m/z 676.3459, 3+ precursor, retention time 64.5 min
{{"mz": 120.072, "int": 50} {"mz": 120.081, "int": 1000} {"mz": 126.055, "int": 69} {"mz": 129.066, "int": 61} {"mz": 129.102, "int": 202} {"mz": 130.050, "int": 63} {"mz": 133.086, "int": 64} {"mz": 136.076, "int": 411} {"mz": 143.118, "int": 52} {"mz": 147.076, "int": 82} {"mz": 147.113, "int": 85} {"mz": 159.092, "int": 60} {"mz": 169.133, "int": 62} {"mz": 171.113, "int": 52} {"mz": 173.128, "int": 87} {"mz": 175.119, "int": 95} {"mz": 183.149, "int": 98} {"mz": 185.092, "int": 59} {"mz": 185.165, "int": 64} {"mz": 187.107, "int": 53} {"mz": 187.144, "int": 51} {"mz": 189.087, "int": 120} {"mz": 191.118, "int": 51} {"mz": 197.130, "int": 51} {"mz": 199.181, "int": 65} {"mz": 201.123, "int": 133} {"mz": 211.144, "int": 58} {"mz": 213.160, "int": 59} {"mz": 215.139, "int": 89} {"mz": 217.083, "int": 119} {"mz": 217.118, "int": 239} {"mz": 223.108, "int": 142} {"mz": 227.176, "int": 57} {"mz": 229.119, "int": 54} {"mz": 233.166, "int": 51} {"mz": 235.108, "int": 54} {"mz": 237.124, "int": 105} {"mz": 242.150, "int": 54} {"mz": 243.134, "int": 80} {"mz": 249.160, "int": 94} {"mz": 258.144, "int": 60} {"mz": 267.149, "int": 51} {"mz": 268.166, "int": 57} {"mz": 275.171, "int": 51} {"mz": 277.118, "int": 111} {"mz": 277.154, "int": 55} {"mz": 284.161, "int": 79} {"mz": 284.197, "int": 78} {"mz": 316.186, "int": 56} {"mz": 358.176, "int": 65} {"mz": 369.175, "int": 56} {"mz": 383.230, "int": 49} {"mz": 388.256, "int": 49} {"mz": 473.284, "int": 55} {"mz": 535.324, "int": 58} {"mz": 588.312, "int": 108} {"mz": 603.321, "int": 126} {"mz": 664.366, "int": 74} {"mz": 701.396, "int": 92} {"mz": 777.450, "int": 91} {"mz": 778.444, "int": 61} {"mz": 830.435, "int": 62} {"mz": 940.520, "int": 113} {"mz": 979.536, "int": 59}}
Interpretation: EEALTSDDLLYLEFLQK (very likely, 90%)
Modifications: none
Elemental formula: C92H143N19O32
Theoretical neutral mass: 2026.0147 Da
Taxon: Mus musculus
Residues the ladder does not order: E1-L10
Peak assignments: 120.081 [Imm-F] | 136.076 [Imm-Y] | 129.102 [y1-H2O] | 940.520 [y7] | 777.450 [y6] | 147.113 [y1] | 664.366 [y5] | 258.144 [y2-NH3] | 535.324 [y4] | 268.166 [y4++] | 275.171 [y2] | 388.256 [y3]

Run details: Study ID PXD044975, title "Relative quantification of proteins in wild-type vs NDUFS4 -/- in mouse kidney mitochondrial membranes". The specimen is from Mus musculus. The study examines how loss of complex I subunit NDUFS4, in a mouse model of Leigh syndrome, affects complex I structure, assembly and function. This dataset gives label-free relative quantification of proteins in kidney mitochondrial membranes from wild-type and ndufs4 knockout littermates, with repeated injections of one sample per genotype. Recorded for this sample: material: kidney mitochondrial membranes; genotype: wild type; health: healthy; time: age 4-5 weeks. Digestion protease: trypsin. Instrument: Q Exactive HF (fragmentation by HCD).